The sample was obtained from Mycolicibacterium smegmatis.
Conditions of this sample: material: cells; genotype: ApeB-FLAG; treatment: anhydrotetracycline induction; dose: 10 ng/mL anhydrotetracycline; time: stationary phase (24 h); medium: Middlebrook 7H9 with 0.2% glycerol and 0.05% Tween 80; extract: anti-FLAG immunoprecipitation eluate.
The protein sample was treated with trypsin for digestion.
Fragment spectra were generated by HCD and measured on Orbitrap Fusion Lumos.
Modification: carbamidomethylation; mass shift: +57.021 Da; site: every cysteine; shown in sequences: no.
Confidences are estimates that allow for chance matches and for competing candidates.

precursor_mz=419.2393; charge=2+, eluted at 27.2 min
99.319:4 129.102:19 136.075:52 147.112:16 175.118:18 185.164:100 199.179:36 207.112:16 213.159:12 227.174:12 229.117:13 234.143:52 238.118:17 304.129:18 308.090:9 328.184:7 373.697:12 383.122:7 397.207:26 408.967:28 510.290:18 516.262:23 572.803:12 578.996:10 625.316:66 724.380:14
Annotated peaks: 129.102 -> y1-H2O | 136.075 -> imm(Y) | 147.112 -> y1 | 185.164 -> a2 | 213.159 -> b2 | 229.117 -> int DL | 234.143 -> y2 | 328.184 -> b3 | 397.207 -> y3 | 510.290 -> y4 | 625.316 -> y5 | 724.380 -> y6
Peptide matches:
- LVDLYSK, probability 99%
Modifications: none | Elemental formula: C39H64N8O12 | Monoisotopic mass: 836.4644 Da | Bonds covered: 6 of 6 | Protein's organism: Mycolicibacterium smegmatis | Residues the ladder does not order: none